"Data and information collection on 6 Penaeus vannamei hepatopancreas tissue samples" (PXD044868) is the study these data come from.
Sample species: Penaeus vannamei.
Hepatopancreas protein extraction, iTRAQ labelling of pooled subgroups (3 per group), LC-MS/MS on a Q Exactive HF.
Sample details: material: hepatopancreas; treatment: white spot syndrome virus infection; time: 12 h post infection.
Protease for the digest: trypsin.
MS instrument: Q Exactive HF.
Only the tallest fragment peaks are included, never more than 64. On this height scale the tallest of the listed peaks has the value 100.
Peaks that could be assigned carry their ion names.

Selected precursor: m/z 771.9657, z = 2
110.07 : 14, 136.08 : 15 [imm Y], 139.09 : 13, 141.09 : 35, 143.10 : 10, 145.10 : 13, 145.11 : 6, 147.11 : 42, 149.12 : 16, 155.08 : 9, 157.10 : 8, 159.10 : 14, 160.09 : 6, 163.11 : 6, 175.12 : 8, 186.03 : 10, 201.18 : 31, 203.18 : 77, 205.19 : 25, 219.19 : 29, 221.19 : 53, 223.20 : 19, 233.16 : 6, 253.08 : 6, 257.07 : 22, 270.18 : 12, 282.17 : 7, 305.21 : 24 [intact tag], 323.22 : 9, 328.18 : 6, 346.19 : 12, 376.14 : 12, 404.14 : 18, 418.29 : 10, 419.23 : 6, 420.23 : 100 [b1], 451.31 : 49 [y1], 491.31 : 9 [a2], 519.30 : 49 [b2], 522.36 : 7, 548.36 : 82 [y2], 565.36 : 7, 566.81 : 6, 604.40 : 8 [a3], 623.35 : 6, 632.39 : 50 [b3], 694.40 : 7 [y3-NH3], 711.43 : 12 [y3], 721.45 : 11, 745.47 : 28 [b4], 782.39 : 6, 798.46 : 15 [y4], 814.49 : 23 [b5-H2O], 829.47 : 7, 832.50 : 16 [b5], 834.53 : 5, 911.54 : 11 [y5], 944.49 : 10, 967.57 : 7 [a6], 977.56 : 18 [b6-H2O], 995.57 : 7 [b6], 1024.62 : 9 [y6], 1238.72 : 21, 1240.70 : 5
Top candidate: (itraq8)-DVLLSYPK(itraq8) (secure, 99%)
Mods: an iTRAQ 8-plex tag on the N-terminus and an iTRAQ 8-plex tag on K8; Molecular formula: C58[13C]14H119N15[15N]2O19; Calculated mass: 1541.9279 Da; Matched intensity: 45%; Specificity: one end was not made by the enzyme; Order not shown by the fragments: none